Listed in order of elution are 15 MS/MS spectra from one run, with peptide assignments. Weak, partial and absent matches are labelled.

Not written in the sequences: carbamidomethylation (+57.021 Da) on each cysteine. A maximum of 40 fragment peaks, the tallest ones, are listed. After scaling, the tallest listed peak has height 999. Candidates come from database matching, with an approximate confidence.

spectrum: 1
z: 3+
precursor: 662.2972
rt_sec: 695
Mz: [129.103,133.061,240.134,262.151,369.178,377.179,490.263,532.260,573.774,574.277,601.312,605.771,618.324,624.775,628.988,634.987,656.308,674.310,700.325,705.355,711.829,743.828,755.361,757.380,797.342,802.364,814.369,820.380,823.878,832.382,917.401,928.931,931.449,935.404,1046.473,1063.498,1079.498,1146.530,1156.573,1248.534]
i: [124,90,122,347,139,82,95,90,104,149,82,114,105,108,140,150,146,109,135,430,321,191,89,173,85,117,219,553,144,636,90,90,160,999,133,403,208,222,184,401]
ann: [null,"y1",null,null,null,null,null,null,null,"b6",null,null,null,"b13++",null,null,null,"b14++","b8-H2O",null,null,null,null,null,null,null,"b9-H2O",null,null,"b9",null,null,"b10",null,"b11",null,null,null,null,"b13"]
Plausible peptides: {"SAEKGTGSNVDSDVAM(ox)STVN": "fairly confident, 90%"}
PTMs: oxidation on M16; Mass error: +0.3 ppm

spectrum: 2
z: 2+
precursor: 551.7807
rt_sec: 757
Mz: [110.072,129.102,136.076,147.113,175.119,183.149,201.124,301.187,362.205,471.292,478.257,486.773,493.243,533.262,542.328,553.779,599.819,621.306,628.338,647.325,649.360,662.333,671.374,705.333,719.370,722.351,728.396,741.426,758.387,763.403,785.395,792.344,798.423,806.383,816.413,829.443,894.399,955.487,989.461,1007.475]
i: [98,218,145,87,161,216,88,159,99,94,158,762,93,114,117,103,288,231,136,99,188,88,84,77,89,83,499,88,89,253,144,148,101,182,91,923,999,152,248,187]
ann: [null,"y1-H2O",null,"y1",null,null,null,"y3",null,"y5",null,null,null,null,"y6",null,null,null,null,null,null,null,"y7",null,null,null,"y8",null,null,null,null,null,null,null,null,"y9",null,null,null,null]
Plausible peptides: {"LCTGEAGIGPK": "confident, 99%"}
PTMs: only the fixed ones; Mass error: -1.8 ppm

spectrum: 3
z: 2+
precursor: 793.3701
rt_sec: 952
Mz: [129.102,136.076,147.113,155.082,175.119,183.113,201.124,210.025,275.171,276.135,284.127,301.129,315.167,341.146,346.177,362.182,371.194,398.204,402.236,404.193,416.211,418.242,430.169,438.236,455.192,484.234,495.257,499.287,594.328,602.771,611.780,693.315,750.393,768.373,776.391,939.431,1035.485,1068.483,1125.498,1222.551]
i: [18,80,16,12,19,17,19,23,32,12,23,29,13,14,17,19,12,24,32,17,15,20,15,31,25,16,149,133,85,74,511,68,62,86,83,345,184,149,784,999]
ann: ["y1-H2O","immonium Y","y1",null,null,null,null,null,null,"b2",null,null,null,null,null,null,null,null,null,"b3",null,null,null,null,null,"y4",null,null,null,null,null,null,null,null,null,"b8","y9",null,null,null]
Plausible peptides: {"FQQFPPGHYYSSK": "fairly confident, 95%"}
PTMs: none; Mass error: -6.6 ppm

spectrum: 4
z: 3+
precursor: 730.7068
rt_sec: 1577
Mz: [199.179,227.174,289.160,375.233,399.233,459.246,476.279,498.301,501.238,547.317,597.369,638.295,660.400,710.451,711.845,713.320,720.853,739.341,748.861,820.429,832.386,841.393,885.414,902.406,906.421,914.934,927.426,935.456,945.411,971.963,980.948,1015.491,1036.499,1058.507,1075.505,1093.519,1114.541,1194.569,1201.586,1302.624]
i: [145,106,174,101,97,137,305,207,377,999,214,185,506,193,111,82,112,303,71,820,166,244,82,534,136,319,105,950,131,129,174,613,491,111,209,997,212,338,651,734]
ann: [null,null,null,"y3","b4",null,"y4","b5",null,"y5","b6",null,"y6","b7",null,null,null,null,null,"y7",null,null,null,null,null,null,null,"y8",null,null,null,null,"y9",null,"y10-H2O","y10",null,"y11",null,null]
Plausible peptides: {"GKNVVVIGGGDTGTDCIATSLR": "confident, 99%"}
PTMs: only the fixed ones; Mass error: -5.7 ppm

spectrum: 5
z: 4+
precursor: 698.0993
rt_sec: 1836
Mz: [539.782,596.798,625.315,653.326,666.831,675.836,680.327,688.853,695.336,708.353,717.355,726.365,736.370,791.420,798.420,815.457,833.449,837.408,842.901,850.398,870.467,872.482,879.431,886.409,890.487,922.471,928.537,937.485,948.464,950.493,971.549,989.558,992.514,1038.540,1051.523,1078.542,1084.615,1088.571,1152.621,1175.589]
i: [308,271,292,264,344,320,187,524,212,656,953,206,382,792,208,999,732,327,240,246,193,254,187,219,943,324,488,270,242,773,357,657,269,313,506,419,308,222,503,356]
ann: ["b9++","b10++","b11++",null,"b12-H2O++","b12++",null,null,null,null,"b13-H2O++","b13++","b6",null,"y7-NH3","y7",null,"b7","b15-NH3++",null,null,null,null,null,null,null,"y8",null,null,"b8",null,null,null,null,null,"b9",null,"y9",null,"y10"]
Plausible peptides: {"IDDRHVTIQNGTTYSCINNIDVLK": "confident, 99%"}
PTMs: only the fixed ones; Mass error: -4.8 ppm

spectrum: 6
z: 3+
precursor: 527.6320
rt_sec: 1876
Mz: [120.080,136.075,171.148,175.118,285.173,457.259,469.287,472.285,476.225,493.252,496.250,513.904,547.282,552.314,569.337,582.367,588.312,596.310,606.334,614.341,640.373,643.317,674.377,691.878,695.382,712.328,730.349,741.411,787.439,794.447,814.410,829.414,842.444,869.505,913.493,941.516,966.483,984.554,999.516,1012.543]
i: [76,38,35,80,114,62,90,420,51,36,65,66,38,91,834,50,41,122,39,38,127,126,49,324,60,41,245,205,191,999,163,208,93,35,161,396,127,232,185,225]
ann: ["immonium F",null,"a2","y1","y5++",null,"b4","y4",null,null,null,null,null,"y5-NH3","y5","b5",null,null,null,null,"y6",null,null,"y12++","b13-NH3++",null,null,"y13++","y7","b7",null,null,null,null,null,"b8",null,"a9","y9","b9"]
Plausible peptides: {"VVNRLPDFAPPSIR": "confident, 99%"}
PTMs: none; Mass error: -5.9 ppm

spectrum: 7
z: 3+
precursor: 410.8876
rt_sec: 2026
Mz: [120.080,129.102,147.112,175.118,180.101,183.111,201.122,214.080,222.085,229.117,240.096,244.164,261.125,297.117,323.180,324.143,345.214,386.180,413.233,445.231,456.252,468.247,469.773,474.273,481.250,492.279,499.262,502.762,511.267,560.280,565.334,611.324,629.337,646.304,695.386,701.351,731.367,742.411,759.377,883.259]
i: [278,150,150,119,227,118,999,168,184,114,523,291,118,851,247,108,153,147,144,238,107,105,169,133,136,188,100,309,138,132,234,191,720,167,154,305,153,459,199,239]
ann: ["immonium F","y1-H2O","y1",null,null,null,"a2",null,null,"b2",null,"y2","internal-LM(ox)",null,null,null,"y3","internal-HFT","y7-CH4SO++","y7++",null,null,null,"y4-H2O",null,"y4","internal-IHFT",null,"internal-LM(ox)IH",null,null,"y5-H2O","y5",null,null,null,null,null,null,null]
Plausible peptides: {"DLLM(ox)IHFTPK": "confident, 99%"}
PTMs: oxidation on M4; Mass error: -5.6 ppm

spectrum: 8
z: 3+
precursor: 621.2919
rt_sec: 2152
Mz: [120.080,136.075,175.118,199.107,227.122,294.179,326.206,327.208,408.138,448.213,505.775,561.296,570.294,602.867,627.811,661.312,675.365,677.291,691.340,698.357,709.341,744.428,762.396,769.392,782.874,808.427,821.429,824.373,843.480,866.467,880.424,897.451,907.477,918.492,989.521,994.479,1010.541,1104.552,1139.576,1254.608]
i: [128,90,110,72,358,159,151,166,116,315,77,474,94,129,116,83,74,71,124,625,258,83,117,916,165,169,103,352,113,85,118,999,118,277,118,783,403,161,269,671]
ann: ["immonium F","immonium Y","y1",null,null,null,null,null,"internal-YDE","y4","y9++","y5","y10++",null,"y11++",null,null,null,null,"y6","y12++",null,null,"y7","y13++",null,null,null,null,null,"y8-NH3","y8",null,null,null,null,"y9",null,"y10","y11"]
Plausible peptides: {"APEFYDEIQAHIASDR": "confident, 99%"}
PTMs: none; Mass error: -5.6 ppm

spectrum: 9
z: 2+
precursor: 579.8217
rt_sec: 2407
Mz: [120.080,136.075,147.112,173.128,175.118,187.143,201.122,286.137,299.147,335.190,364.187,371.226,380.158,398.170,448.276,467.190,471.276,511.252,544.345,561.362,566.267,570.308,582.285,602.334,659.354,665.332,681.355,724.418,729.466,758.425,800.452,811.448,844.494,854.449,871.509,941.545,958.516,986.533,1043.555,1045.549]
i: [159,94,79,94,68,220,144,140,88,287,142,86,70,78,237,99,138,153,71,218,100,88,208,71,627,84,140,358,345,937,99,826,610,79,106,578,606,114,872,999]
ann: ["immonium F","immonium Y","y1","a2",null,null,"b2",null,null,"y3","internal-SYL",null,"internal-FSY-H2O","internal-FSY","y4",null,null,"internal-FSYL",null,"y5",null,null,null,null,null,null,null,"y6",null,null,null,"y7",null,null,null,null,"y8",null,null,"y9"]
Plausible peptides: {"ISFSYLISTK": "confident, 99%"}
PTMs: none; Mass error: -3.8 ppm

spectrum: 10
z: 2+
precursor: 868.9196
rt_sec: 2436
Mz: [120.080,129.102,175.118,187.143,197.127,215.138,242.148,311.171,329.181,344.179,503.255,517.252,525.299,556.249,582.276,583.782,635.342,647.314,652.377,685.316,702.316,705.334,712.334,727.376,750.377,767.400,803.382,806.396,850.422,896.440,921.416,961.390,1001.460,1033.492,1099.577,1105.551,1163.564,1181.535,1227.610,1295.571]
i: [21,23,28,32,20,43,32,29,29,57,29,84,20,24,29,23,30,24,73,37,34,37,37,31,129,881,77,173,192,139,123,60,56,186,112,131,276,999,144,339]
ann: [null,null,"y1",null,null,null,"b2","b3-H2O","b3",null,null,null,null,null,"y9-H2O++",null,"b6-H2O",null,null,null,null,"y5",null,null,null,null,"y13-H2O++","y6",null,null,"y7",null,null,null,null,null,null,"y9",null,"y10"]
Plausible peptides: {"IQSLNPYDTAWCLR": "confident, 99%"}
PTMs: only the fixed ones; Mass error: -6.1 ppm

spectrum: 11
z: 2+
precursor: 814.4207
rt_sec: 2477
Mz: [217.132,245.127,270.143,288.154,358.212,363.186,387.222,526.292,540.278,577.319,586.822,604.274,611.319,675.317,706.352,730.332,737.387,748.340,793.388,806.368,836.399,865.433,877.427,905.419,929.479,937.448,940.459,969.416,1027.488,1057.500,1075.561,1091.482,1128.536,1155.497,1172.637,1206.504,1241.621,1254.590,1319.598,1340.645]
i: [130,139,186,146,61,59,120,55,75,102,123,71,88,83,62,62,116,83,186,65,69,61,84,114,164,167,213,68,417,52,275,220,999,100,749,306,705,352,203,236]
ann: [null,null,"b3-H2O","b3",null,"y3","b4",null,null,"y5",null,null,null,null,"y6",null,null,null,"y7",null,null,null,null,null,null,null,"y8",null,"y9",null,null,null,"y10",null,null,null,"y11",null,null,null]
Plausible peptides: {"SSLVITSFSETLSEK": "confident, 99%"}
PTMs: none; Mass error: -5.1 ppm

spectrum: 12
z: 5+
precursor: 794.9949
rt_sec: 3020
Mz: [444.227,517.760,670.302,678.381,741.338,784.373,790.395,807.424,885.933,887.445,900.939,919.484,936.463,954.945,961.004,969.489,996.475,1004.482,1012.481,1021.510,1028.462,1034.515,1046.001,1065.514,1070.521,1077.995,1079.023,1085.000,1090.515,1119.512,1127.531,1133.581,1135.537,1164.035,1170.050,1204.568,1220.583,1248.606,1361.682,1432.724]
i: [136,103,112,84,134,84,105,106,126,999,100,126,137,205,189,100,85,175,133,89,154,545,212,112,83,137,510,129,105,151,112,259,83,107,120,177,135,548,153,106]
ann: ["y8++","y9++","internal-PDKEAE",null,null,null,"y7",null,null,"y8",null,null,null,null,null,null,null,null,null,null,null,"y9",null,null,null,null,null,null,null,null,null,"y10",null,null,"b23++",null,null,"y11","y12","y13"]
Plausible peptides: {"VAIM(ox)GVGGLGHLAIQFAHAM(ox)GCDVTAIDVFPDKEAEAK": "tentative, 60%"}

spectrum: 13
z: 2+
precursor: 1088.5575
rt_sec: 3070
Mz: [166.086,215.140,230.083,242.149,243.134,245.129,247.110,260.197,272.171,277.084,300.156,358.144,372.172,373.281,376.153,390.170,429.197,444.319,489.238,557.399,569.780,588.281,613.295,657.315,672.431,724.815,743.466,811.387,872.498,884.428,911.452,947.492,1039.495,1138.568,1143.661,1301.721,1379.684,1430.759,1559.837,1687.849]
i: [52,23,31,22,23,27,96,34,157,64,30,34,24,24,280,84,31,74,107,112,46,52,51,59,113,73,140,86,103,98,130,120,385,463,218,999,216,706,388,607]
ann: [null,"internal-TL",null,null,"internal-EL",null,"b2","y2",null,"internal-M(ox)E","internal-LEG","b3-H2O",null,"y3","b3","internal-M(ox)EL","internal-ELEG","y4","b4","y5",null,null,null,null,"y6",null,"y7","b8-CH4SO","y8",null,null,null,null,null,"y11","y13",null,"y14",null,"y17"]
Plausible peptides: {"VM(ox)ELEGAEGTGTLEADLALLK": "confident, 99%"}
PTMs: oxidation on M2; Mass error: +1.1 ppm

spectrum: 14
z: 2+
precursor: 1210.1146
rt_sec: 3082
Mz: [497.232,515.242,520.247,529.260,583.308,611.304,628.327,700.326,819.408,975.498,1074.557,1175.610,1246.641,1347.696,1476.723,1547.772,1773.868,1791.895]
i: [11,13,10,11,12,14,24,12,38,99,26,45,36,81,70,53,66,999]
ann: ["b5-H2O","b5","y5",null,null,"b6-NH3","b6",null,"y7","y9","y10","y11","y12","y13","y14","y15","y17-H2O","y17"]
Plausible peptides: {"VATENIPFAETATVGVWINSGSR": "confident, 99%"}
PTMs: none; Mass error: -1.4 ppm

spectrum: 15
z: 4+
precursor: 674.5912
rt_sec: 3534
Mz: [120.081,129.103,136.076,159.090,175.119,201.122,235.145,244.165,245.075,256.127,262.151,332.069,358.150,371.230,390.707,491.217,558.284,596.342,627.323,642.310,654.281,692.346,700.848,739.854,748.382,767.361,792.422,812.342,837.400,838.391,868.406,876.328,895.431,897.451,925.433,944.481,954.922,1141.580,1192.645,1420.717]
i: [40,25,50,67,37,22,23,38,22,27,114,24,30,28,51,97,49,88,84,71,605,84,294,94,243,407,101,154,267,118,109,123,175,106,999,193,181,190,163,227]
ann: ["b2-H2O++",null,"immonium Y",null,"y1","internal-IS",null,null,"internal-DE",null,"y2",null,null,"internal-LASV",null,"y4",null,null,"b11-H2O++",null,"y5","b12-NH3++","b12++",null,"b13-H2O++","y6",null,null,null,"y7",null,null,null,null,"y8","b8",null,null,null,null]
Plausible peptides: {"QKDDKISEIVDELASVSALYNDSR": "fairly confident, 90%"}
PTMs: none; Mass error: +0.3 ppm

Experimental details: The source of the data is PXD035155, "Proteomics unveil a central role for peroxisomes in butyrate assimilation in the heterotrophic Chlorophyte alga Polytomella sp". The sample comes from Polytomella sp. SAG 198.80. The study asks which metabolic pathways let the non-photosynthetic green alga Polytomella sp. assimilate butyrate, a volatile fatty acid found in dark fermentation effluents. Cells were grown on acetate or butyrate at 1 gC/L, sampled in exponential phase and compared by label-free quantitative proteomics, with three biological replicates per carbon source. Sample details: strain: SAG 198.80; material: cells; medium: HAP medium with acetate (1 gC/L); time: exponential growth phase. The proteins underwent trypsin digestion. MS instrument: Q Exactive HF.